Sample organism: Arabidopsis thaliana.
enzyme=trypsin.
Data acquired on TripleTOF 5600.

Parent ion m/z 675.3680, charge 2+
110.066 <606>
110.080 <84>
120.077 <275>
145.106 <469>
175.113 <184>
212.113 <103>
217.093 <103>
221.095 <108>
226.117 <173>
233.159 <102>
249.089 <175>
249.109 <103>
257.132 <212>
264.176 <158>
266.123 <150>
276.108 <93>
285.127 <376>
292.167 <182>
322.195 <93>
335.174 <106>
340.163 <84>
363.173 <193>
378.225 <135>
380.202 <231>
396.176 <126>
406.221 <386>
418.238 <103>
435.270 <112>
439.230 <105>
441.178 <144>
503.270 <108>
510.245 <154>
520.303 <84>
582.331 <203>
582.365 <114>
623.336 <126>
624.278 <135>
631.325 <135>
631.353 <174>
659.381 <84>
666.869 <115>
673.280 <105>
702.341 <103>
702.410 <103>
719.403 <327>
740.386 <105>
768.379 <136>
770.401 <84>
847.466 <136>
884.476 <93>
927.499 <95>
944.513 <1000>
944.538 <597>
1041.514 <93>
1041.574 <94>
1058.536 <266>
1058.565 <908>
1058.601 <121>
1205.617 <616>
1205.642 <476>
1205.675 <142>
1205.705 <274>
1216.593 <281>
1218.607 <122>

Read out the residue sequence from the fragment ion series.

A neutral mass of 1348.721 Da follows from the precursor at m/z 675.3680 with charge 2+.

y ions: C-terminus first, starting mass water plus a proton (19.018):
y? 435.270: +416.252 = a gap (residues unknown)
y? 582.331: +147.061 = F
y? 719.403: +137.072 = H
y? 847.466: +128.063 = Q
y? 944.513: +97.047 = P
y? 1058.565: +114.052 = N
End of the y ladder to MH+: 291.16 = F with the terminal +144.10

From a start of one proton (1.007), the b ions read from the N-terminal end:
b2 406.221: +405.214 = a mass that would fit F + N, after taking off the terminal +144.10
b3 503.270: +97.049 = P
b4 631.325: +128.055 = Q
b5 768.379: +137.054 = H

That gives [iTRAQ4plex]-FNPQHF<416.252>; these steps do not settle the rest.

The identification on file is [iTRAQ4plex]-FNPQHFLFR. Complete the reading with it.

LFR accounts for the 416.252 gap (calc. 416.254).
The peptide's calculated mass is 1348.716 Da.

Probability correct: 0.99
Labelled peaks: [(944.513, "y(7)"), (1058.565, "y(8)"), (406.221, "b(2)"), (719.403, "y(5)"), (582.331, "y(4)"), (510.245, "int PQHF"), (768.379, "b(5)"), (847.466, "y(6)"), (631.325, "b(4)"), (378.225, "a(2)"), (435.270, "y(3)"), (503.270, "b(3)"), (418.238, "y(3)-NH3"), (927.499, "y(7)-NH3"), (1041.514, "y(8)-NH3"), (340.163, "int NPQ"), (770.401, "int PQHFLF")]